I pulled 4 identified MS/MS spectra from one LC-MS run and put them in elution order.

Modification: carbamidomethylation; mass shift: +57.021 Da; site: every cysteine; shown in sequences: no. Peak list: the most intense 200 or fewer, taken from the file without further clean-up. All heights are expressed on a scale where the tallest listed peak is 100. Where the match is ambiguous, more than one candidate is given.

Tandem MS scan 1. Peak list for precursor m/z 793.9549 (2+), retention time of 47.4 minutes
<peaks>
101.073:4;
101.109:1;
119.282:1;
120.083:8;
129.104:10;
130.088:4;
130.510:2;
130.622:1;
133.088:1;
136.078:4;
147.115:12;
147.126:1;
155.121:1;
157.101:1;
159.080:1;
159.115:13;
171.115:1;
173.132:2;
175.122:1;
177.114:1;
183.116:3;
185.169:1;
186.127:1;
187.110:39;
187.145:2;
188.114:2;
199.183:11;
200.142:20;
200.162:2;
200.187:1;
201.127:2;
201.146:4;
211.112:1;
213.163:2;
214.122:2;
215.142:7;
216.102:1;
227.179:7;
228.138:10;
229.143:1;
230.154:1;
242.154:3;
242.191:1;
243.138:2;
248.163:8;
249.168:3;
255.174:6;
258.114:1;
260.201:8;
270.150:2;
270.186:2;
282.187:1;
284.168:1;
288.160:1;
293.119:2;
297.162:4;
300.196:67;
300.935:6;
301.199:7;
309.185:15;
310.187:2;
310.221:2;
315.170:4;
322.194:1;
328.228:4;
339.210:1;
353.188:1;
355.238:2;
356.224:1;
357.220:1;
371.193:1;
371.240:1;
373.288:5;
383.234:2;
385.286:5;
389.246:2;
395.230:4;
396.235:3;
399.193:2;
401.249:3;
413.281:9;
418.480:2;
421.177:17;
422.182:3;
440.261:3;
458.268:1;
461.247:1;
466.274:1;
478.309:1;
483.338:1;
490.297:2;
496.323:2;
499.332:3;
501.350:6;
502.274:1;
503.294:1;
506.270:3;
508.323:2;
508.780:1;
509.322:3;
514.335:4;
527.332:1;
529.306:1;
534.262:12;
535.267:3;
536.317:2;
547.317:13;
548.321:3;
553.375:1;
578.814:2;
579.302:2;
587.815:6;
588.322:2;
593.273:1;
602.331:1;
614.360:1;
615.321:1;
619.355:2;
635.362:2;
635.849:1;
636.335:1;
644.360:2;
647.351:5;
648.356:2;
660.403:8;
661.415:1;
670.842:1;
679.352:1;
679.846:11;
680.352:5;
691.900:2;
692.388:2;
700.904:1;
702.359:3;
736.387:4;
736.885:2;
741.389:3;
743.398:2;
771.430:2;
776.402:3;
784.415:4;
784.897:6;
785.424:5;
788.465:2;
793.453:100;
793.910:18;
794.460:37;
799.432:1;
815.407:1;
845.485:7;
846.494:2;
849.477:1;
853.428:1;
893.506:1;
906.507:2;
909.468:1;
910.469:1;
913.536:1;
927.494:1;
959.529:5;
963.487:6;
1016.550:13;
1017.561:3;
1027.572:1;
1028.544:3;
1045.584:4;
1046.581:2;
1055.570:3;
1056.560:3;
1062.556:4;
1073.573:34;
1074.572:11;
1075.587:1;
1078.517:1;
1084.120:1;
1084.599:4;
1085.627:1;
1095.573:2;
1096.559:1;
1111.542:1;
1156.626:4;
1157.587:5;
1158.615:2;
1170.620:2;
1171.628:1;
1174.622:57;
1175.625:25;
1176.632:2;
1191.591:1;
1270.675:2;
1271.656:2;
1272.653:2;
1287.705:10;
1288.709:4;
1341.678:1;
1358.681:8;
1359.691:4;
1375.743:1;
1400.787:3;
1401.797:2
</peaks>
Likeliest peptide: SVLITGGNGQLGTELK, probability 99%
PTMs: none
Matched intensity: 48%
Bonds covered: 14 of 15
Fragment annotation: {"300.196": "b3", "1174.622": "y12", "187.110": "b2", "1073.573": "y11", "1175.625": "y12 M+1", "547.317": "y5", "1016.550": "y10", "159.115": "a2", "147.115": "y1", "199.183": "internal-LI-CO", "1074.572": "y11 M+1", "129.104": "y1-H2O", "1287.705": "y13", "413.281": "b4", "660.403": "y6", "260.201": "y2", "215.142": "internal-IT", "227.179": "internal-LI", "301.199": "b3 M+1", "845.485": "y8", "587.815": "y12++", "1157.587": "y12-NH3", "385.286": "a4", "959.529": "y9", "328.228": "internal-LIT", "1288.709": "y13 M+1", "101.073": "imm. Q", "514.335": "b5", "130.088": "y1-NH3", "1400.787": "y14", "1055.570": "y11-H2O", "1017.561": "y10 M+1", "242.154": "internal-QL", "548.321": "y5 M+1", "243.138": "internal-EL", "1270.675": "y13-NH3", "846.494": "y8 M+1", "496.323": "b5-H2O", "691.900": "y14-H2O++", "188.114": "b2 M+1", "389.246": "y3", "788.465": "y7", "490.297": "y4", "187.145": "internal-IT-CO", "644.360": "y13++", "1176.632": "y12 M+2", "588.322": "y12++ M+1", "578.814": "y12-H2O++", "213.163": "internal-VL", "579.302": "y12-NH3++", "1401.797": "y14 M+1", "692.388": "y14-NH3++", "771.430": "y7-NH3", "700.904": "y14++", "282.187": "b3-H2O", "185.169": "internal-VL-CO", "635.849": "y13-NH3++", "200.187": "internal-LI-CO M+1", "216.102": "internal-TGG", "159.080": "internal-TG", "927.494": "b10", "508.780": "y10++", "171.115": "internal-LG", "101.109": "imm. K", "529.306": "y5-H2O", "242.191": "y2-H2O"}

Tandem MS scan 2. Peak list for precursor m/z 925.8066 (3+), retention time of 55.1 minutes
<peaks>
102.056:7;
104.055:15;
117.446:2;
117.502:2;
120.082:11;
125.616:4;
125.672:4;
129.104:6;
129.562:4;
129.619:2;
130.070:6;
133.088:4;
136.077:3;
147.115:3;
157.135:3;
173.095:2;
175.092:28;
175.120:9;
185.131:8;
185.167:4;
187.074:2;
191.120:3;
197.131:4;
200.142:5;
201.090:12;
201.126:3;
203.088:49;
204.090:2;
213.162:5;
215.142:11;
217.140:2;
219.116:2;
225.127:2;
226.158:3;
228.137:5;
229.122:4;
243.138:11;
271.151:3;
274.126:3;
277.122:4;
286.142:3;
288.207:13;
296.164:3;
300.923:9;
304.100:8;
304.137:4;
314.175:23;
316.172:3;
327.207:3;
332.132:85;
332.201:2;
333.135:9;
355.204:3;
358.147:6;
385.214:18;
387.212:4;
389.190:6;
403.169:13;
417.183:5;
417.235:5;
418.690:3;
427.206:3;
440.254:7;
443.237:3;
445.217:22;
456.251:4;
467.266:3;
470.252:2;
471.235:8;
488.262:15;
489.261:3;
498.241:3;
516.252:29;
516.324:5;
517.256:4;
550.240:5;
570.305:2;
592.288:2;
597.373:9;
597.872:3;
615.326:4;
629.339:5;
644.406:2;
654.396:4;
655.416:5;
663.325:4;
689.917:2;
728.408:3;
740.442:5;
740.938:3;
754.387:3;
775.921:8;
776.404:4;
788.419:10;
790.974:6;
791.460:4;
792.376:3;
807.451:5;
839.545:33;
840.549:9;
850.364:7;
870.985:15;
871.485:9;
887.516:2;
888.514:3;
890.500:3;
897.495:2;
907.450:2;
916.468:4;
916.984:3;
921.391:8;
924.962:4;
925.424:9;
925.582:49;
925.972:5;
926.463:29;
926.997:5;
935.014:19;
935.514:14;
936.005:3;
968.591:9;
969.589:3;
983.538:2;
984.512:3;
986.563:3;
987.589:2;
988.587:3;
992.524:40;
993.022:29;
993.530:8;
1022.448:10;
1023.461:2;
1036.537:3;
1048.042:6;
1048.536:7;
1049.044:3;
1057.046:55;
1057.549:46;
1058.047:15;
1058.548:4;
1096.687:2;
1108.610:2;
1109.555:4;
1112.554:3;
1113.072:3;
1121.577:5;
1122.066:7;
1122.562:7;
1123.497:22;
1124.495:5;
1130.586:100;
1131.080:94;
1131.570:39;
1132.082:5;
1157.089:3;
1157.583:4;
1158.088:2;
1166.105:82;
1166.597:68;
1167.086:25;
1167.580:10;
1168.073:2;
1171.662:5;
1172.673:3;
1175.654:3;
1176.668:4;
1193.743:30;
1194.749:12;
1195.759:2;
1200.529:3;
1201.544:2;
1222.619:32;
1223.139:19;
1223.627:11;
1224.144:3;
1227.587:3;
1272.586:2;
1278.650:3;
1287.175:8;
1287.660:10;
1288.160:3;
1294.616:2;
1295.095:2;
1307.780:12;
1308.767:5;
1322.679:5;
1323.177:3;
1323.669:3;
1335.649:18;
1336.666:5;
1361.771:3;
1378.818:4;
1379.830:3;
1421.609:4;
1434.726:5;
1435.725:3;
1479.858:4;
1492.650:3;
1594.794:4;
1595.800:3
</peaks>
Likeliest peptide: MAELAFEDQCTTANPKEPLIVELR, probability 99%
PTMs: only the fixed ones
Matched intensity: 65%
Bonds covered: 20 of 23
Fragment annotation: {"1130.586": "y19++", "1131.080": "y19++ M+1", "332.132": "b3", "1166.105": "y20++", "1166.597": "y20++ M+1", "1057.046": "y18++", "203.088": "b2", "1057.549": "y18++ M+1", "992.524": "y17++", "839.545": "y7", "1193.743": "y10", "993.022": "y17++ M+1", "516.252": "b5", "175.092": "a2", "314.175": "internal-AEL", "445.217": "b4", "935.014": "y16++", "385.214": "internal-AELA", "1058.047": "y18++ M+2", "104.055": "imm. M", "870.985": "y15++", "488.262": "a5", "935.514": "y16++ M+1", "288.207": "y2", "1194.749": "y10 M+1", "201.090": "internal-AE", "1307.780": "y11", "215.142": "internal-EL-CO", "120.082": "imm. F", "243.138": "internal-EL", "968.591": "y8", "175.120": "y1", "871.485": "y15++ M+1", "840.549": "y7 M+1", "597.373": "y10++", "333.135": "b3 M+1", "993.530": "y17++ M+2", "1287.175": "y22++", "185.131": "internal-LA", "1048.536": "y18-H2O++ M+1", "102.056": "imm. E", "790.974": "y14++", "1048.042": "y18-H2O++", "740.442": "y13++", "1121.577": "y19-H2O++", "516.324": "y4", "213.162": "internal-IV", "1322.679": "y23++", "185.167": "internal-IV-CO", "654.396": "y11++", "1378.818": "y12", "1058.548": "y18++ M+3", "517.256": "b5 M+1", "663.325": "b6", "1479.858": "y13", "277.122": "internal-FE", "1157.583": "y20-H2O++ M+1", "229.122": "internal-VE", "304.137": "a3", "157.135": "internal-LA-CO", "597.872": "y10++ M+1", "201.126": "internal-VE-CO", "1157.089": "y20-H2O++", "498.241": "b5-H2O", "1323.177": "y23++ M+1", "1049.044": "y18-H2O++ M+2", "969.589": "y8 M+1", "740.938": "y13++ M+1", "1278.650": "y22-NH3++", "226.158": "internal-PK", "296.164": "internal-AEL-H2O", "792.376": "b7", "427.206": "b4-H2O", "489.261": "a5 M+1", "355.204": "internal-PKE", "1379.830": "y12 M+1", "1361.771": "y12-NH3", "191.120": "internal-AF-CO", "1323.669": "y23++ M+2", "173.095": "internal-TA", "983.538": "y17-H2O++", "1096.687": "y9", "332.201": "internal-LAF", "689.917": "y12++", "1158.088": "y20-H2O++ M+2", "1195.759": "y10 M+2", "204.090": "b2 M+1", "219.116": "internal-AF", "225.127": "internal-EL-H2O"}

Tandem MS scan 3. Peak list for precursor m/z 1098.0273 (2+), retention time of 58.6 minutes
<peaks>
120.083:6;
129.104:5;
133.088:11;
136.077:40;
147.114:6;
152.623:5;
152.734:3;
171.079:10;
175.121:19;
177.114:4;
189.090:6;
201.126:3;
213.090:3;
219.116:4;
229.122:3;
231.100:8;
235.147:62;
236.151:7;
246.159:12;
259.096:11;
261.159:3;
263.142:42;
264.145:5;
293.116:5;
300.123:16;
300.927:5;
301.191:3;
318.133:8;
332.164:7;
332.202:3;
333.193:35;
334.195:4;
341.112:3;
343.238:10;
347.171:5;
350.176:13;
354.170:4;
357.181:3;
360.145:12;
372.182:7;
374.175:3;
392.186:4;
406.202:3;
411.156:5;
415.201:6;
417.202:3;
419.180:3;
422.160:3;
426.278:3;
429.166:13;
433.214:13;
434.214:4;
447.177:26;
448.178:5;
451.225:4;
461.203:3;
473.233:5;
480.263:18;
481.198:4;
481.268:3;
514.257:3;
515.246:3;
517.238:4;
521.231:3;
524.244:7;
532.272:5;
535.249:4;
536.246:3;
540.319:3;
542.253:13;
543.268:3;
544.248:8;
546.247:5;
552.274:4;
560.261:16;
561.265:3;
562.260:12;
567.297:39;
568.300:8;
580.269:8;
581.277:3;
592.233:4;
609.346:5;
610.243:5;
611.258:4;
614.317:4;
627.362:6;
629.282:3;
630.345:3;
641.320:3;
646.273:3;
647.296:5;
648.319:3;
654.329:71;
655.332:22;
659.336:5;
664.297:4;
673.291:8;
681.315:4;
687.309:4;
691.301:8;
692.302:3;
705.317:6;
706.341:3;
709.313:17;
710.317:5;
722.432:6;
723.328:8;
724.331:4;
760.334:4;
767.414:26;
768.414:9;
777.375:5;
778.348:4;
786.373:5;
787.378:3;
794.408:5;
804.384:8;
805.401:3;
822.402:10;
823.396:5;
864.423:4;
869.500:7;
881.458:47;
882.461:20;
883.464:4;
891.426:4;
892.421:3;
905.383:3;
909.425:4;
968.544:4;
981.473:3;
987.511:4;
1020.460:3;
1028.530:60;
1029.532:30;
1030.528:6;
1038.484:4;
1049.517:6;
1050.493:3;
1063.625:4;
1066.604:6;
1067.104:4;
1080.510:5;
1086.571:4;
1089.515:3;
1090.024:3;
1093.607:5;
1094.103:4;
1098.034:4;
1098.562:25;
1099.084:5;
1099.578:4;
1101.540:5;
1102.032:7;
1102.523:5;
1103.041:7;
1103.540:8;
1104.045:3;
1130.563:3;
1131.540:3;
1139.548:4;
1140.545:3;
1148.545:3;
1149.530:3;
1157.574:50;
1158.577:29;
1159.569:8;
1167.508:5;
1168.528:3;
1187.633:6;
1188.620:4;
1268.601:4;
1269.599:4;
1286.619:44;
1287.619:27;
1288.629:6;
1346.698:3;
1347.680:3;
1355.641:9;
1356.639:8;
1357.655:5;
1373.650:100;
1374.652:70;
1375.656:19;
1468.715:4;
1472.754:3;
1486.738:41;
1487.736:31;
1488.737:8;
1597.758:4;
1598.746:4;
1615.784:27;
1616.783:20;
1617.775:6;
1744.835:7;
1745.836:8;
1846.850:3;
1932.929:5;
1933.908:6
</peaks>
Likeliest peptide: YVSTEELSEEFNLSSFSAR, probability 99%
PTMs: none
Matched intensity: 72%
Bonds covered: 17 of 18
Fragment annotation: {"1373.650": "y12", "654.329": "y6", "1374.652": "y12 M+1", "235.147": "a2", "1028.530": "y9", "1157.574": "y10", "881.458": "y8", "1286.619": "y11", "263.142": "b2", "1486.738": "y13", "136.077": "imm. Y", "567.297": "y5", "333.193": "y3", "1487.736": "y13 M+1", "1029.532": "y9 M+1", "1158.577": "y10 M+1", "1287.619": "y11 M+1", "1615.784": "y14", "767.414": "y7", "447.177": "internal-STEE", "655.332": "y6 M+1", "1616.783": "y14 M+1", "882.461": "y8 M+1", "1375.656": "y12 M+2", "175.121": "y1", "480.263": "y4", "709.313": "b6", "300.123": "internal-STE-H2O", "350.176": "b3", "433.214": "b4-H2O", "246.159": "y2", "562.260": "b5-H2O", "360.145": "internal-TEE", "259.096": "internal-EE", "822.402": "b7", "171.079": "internal-ST-H2O", "768.414": "y7 M+1", "1355.641": "y12-H2O", "1356.639": "y12-H2O M+1", "568.300": "y5 M+1", "580.269": "b5", "318.133": "internal-STE", "231.100": "internal-TE", "1745.836": "y15 M+1", "804.384": "b7-H2O", "1488.737": "y13 M+2", "691.301": "b6-H2O", "372.182": "internal-EEL", "1744.835": "y15", "332.164": "b3-H2O", "236.151": "a2 M+1", "1617.775": "y14 M+2", "120.083": "imm. F", "189.090": "internal-ST", "1030.528": "y9 M+2", "1288.629": "y11 M+2", "473.233": "internal-TEEL", "264.145": "b2 M+1", "794.408": "a7", "448.178": "internal-STEE M+1", "710.317": "b6 M+1", "552.274": "a5", "883.464": "y8 M+2", "891.426": "b8-H2O", "1268.601": "y11-H2O", "681.315": "a6", "1269.599": "y11-H2O M+1", "334.195": "y3 M+1", "354.170": "internal-EEL-H2O", "1597.758": "y14-H2O", "434.214": "b4-H2O M+1", "1038.484": "b9", "1468.715": "y13-H2O", "909.425": "b8", "451.225": "b4", "692.302": "b6-H2O M+1", "201.126": "internal-LS", "1090.024": "precursor-NH3++ M+1", "892.421": "b8-H2O M+1", "1020.460": "b9-H2O", "581.277": "b5 M+1", "481.268": "y4 M+1", "417.202": "internal-VSTE", "1089.515": "precursor-NH3++", "213.090": "internal-TE-H2O"}
Probably mixed in: FAIMNM[Oxidation]DGLTVDEIDLTGPK (2+), giving y1 147.114, b2 219.116, y3 301.191, b3 332.202, b6 724.331, y9 987.511, y11 1187.633

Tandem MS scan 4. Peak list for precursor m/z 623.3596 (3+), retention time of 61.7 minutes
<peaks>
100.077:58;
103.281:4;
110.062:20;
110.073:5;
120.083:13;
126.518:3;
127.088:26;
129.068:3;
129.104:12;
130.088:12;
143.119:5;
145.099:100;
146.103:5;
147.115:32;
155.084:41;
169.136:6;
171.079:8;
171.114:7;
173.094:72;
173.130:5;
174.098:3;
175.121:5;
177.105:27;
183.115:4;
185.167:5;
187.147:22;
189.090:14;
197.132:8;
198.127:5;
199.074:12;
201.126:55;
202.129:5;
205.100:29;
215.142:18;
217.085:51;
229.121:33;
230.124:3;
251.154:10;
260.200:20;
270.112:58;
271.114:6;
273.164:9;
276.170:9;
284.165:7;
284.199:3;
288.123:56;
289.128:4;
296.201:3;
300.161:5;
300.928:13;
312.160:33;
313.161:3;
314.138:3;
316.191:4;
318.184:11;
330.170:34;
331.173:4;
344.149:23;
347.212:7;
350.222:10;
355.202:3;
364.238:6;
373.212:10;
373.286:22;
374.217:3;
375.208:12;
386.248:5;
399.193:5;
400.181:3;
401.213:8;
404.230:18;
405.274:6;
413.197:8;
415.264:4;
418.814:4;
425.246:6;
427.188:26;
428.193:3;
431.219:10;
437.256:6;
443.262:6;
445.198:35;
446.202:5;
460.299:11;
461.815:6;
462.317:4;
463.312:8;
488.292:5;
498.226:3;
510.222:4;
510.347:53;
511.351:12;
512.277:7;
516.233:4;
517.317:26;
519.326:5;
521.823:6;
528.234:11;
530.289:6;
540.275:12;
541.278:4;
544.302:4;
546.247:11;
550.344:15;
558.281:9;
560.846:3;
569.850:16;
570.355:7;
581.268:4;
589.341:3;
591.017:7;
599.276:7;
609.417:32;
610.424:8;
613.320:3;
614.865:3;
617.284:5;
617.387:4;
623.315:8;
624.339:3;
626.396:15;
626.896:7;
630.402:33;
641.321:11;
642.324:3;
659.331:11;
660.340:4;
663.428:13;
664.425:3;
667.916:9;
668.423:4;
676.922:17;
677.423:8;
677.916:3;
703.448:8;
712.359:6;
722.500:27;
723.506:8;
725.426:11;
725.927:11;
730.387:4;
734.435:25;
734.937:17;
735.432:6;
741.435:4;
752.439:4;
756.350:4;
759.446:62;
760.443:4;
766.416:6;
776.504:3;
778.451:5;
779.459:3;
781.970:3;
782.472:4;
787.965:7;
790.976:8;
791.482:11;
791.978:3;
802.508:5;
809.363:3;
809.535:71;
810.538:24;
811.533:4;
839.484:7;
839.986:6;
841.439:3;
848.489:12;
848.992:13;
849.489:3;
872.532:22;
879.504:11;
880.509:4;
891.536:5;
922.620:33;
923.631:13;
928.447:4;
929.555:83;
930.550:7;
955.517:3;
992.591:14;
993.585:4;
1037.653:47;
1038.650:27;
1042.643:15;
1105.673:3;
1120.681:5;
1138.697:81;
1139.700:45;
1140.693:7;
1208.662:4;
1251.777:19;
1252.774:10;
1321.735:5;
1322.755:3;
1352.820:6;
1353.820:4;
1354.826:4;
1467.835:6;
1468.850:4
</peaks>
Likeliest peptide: ATDLDTLTDLSLVHLIK, probability 99%
PTMs: none
Matched intensity: 63%
Bonds covered: 15 of 16
Fragment annotation: {"145.099": "a2", "1138.697": "y10", "173.094": "b2", "809.535": "y7", "270.112": "b3-H2O", "288.123": "b3", "201.126": "internal-LS", "510.347": "y4", "217.085": "internal-TD", "1037.653": "y9", "1139.700": "y10 M+1", "155.084": "b2-H2O", "445.198": "internal-TDLD", "330.170": "internal-TDL", "312.160": "internal-TDL-H2O", "922.620": "y8", "229.121": "internal-DL", "147.115": "y1", "609.417": "y5", "1038.650": "y9 M+1", "722.500": "y6", "734.435": "y13++", "810.538": "y7 M+1", "344.149": "internal-DLD", "187.147": "y3++", "373.286": "y3", "260.200": "y2", "1251.777": "y11", "215.142": "internal-TL", "676.922": "y12++", "734.937": "y13++ M+1", "569.850": "y10++", "626.396": "y11++", "189.090": "internal-TD-CO", "923.631": "y8 M+1", "848.992": "y15++ M+1", "130.088": "y1-NH3", "511.351": "y4 M+1", "848.489": "y15++", "129.104": "y1-H2O", "199.074": "internal-TD-H2O", "725.927": "y13-NH3++", "791.482": "y14++ M+1", "725.426": "y13-H2O++", "431.219": "internal-DTLT", "373.212": "a4", "350.222": "internal-LVH", "1252.774": "y11 M+1", "251.154": "internal-HL", "667.916": "y12-H2O++", "401.213": "b4", "610.424": "y5 M+1", "790.976": "y14++", "197.132": "internal-TL-H2O", "677.423": "y12++ M+1", "723.506": "y6 M+1", "463.312": "internal-LVHL", "626.896": "y11++ M+1", "570.355": "y10++ M+1", "839.484": "y15-H2O++", "599.276": "b6-H2O", "735.432": "y13++ M+2", "839.986": "y15-H2O++ M+1", "364.238": "internal-HLI", "712.359": "b7-H2O", "271.114": "b3-H2O M+1", "405.274": "y7++", "461.815": "y8++", "437.256": "internal-SLVH", "173.130": "internal-LS-CO", "446.202": "internal-TDLD M+1", "202.129": "internal-LS M+1", "110.073": "imm. H", "519.326": "y9++", "617.284": "b6", "146.103": "a2 M+1", "1120.681": "y10-H2O", "462.317": "y8++ M+1", "289.128": "b3 M+1", "183.115": "internal-LS-H2O", "668.423": "y12-H2O++ M+1", "782.472": "y14-H2O++ M+1", "617.387": "y11-H2O++", "928.447": "b9-H2O", "316.191": "internal-TLT", "516.233": "b5", "331.173": "internal-TDL M+1", "174.098": "b2 M+1", "781.970": "y14-H2O++", "230.124": "internal-DL M+1", "849.489": "y15++ M+2", "791.978": "y14++ M+2", "374.217": "a4 M+1", "560.846": "y10-H2O++", "498.226": "b5-H2O", "313.161": "internal-TDL-H2O M+1"}
Probably mixed in: GFLGLELLQTR (2+), giving y1 175.121, b2 205.100, y2 276.170, b3 318.184, b4 375.208, y3 404.230, b5 488.292, y4 517.317, y5 630.402, y6 759.446, y7 872.532, y8 929.555, y9 1042.643

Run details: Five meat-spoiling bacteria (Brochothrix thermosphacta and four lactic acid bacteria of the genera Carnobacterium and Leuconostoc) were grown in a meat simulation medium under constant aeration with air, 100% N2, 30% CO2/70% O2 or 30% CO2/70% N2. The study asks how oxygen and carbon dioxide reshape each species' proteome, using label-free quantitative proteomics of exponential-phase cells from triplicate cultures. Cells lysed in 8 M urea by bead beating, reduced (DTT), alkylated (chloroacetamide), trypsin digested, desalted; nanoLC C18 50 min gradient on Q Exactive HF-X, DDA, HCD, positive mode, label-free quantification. Experimental condition: material: bacterial cells; medium: meat simulation medium; time: exponential growth phase. Cleaved with trypsin. Data were collected with HCD fragmentation on Q Exactive HF-X.